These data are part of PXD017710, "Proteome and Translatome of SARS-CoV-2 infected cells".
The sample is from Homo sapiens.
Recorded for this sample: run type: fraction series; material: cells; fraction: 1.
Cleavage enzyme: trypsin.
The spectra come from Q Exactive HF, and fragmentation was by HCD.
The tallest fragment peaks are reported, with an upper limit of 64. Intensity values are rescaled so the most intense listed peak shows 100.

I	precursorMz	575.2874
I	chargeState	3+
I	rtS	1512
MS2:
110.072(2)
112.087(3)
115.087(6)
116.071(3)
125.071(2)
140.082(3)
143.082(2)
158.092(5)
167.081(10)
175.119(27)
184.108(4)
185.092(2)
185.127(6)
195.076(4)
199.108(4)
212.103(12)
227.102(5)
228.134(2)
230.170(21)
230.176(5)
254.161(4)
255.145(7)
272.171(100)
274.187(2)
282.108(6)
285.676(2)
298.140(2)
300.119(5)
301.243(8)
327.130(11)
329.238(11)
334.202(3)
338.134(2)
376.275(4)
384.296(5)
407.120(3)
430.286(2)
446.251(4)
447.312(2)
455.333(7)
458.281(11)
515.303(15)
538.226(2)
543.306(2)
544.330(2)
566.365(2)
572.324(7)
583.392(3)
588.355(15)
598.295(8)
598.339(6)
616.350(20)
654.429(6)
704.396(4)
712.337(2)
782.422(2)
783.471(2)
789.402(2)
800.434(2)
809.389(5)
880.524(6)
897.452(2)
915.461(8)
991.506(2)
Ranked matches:
1. [TMT6plex]-VEGTPSDPNPNDPR (99%)
PTMs: a TMT 6/10/11-plex tag on the N-terminus
Chemical formula: C69[13C]4H115N20[15N]O27
Theoretical neutral mass: 1722.8376 Da
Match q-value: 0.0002
From protein: Mannose-1-phosphate guanylyltransferase regulatory subunit alpha (GMPPA, Q96IJ6)
Residues: 353-366
Species: Homo sapiens
Residues whose order the peaks leave open: P5-S6, P10-D12
Ions assigned: y1 175.12 | y2 272.17 | y5 598.30 | y6 712.34 | y7 809.39 | b1 329.24 | b2 458.28 | b3 515.30 | b4 616.35 | b6 800.43 | b7 915.46 | y1-NH3 158.09 | y2-H2O 254.16 | y2-NH3 255.15 | b4-H2O 598.34 | b6-H2O 782.42 | b7-H2O 897.45 | a1 301.24 | a2 430.29 | a4 588.36 | internal PS-H2O 167.08 | internal PN-CO 184.11 | internal PS 185.09 | internal TP 199.11 | internal PN 212.10 | internal PSD-H2O 282.11 | internal PSD 300.12 | internal DPN 327.13 | internal PNPND 538.23 | imm R-NH3 112.09 | tag ion 230.17